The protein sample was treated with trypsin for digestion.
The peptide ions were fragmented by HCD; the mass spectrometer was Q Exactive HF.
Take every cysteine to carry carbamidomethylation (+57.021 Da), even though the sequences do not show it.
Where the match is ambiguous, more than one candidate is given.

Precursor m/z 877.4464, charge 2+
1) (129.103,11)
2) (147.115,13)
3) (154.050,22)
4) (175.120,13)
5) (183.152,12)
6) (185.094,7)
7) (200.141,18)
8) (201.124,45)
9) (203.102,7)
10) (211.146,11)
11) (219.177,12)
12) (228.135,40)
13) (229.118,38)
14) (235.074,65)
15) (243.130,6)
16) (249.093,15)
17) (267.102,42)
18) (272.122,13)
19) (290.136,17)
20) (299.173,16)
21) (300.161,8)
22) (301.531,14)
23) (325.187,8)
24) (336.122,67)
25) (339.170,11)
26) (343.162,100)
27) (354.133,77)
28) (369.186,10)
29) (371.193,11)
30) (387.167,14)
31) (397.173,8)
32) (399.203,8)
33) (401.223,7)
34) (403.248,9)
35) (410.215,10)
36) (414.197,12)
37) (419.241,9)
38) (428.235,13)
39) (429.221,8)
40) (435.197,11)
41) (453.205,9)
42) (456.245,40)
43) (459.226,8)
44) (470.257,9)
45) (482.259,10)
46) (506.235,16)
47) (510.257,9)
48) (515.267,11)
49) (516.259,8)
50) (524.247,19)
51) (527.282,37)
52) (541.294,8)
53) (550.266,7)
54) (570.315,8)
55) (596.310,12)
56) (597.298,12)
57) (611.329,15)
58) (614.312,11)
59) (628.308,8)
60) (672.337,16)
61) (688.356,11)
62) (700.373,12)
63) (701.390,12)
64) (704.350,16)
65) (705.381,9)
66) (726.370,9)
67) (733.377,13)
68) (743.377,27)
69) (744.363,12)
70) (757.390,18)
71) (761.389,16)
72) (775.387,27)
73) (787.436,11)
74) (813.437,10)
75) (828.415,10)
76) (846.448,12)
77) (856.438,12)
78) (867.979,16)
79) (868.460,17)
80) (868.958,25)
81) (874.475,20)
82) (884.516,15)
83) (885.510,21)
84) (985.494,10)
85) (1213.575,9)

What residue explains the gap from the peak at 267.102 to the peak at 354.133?
The spacing comes out at 87.031. That corresponds to serine (S), residue mass 87.032.

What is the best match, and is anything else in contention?
DINLASFIEQVAVSM(ox)T
Assignment confidence: 99%

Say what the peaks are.
y2 267.102 | y3 354.133 | y4 453.205 | y5 524.247 | b2 229.118 | b3 343.162 | b4 456.245 | b5 527.282 | b6 614.312 | b7 761.389 | b8 874.475 | y2-CH4SO 203.102 | y2-H2O 249.093 | y3-CH4SO 290.136 | y3-H2O 336.122 | y4-H2O 435.197 | y5-H2O 506.235 | b5-NH3 510.257 | b6-H2O 596.310 | b6-NH3 597.298 | b7-H2O 743.377 | b7-NH3 744.363 | b9-H2O 985.494 | a2 201.124 | internal-IN-CO 200.141 | internal-IN 228.135 | internal-SM(ox) 235.074 | internal-NLA 299.173 | internal-IEQ 371.193

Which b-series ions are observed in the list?
b2, b3, b4, b5, b6, b7 and b8.

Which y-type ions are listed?
y2, y3, y4 and y5.